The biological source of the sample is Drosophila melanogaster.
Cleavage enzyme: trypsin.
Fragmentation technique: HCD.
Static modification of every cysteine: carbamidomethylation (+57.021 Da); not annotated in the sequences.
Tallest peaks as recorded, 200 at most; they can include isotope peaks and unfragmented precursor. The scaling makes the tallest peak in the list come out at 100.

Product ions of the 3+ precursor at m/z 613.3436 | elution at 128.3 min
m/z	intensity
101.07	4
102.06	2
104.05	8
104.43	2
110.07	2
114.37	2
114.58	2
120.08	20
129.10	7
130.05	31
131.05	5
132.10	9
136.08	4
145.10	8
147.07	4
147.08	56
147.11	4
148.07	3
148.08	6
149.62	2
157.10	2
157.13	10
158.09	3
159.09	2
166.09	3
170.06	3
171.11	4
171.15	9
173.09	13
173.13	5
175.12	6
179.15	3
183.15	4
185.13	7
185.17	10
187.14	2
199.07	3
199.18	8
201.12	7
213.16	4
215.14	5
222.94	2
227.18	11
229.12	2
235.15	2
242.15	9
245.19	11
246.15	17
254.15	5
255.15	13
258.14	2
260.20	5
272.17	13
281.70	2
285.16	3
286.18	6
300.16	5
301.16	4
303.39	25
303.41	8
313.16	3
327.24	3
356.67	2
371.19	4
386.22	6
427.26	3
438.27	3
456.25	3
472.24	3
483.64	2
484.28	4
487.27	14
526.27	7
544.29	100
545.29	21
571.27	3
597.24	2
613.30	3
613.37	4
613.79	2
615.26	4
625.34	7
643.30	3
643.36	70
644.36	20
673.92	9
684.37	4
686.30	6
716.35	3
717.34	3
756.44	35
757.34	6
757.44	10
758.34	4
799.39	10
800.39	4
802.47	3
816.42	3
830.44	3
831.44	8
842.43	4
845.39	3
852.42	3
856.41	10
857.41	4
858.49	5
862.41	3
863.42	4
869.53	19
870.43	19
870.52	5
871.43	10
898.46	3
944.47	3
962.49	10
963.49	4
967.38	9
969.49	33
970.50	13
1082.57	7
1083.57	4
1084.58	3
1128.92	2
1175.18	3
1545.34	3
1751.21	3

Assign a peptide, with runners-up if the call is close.
IAGLEEADAVLLVGTNPR
Certainty: almost certain

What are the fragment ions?
102.06 [imm E]; 129.10 [int(VG-CO)]; 157.10 [int(VG)]; 157.13 [a2]; 158.09 [y1-NH3]; 171.11 [int(GL)]; 175.12 [y1]; 185.13 [b2]; 185.17 [int(VL-CO)]; 199.18 [int(LL-CO)]; 213.16 [int(VL)]; 227.18 [int(LL)]; 242.15 [b3]; 255.15 [y2-NH3]; 258.14 [int(VGT)]; 272.17 [y2]; 300.16 [int(GLE)]; 371.19 [int(AGLE)]; 386.22 [y3]; 484.28 [b5]; 487.27 [y4]; 526.27 [y5-H2O]; 544.29 [y5]; 545.29 [y5 isotope]; 625.34 [y6-H2O]; 643.36 [y6]; 644.36 [y6 isotope]; 756.44 [y7]; 757.44 [y7 isotope]; 799.39 [b8]; 800.39 [b8 isotope]; 842.43 [a9]; 852.42 [b9-H2O]; 869.53 [y8]; 870.43 [b9]; 871.43 [b9 isotope]; 969.49 [b10]; 970.50 [b10 isotope]; 1082.57 [b11]; 1083.57 [b11 isotope]; 1084.58 [b11 2nd isotope]

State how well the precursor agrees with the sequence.
Calculation gives m/z 613.3388, hence an error of +7.8 ppm.

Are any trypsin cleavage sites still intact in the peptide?
No site was missed.

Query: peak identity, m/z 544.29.
That's y5 at m/z 544.29, in other words the last 5 residues (GTNPR), charge 1+.

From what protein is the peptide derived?
NADH-ubiquinone oxidoreductase 75 kDa subunit, mitochondrial (ND-75, Q94511), residues 402 to 419; it is shared, with other genes numbering 1.